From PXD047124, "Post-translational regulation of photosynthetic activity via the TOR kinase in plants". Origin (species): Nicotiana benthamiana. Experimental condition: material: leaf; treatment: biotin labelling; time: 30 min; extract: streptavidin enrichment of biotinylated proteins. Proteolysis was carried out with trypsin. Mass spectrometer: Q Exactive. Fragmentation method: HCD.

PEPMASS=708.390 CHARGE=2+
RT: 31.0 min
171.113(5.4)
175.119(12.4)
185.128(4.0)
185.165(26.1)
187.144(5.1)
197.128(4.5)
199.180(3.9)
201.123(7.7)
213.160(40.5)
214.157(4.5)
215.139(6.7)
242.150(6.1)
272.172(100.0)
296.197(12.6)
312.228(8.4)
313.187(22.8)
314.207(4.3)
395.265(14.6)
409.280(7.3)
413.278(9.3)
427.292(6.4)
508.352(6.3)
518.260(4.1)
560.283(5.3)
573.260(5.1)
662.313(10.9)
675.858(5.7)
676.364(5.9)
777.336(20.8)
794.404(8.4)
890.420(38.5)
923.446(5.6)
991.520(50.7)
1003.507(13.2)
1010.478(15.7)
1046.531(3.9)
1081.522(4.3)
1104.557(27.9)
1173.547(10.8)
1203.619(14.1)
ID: VLVTILDTSSDPR - 75%
Precursor neutral mass: 1414.765 Da
Fragment annotation: y2 at 272.172, b2 at 213.160, y8 at 890.420, y10 at 1104.557, a2 at 185.165, y7 at 777.336, b4-H2O at 395.265, y11 at 1203.619, y9 at 1003.507, internal LVT-H2O at 296.197, y1 at 175.119, y6 at 662.313, b4 at 413.278, b3 at 312.228, internal VT at 201.123, internal TI at 215.139, internal LVTI at 427.292, b5-H2O at 508.352, internal TI-CO at 187.144, internal TI-H2O at 197.128, internal LVT at 314.207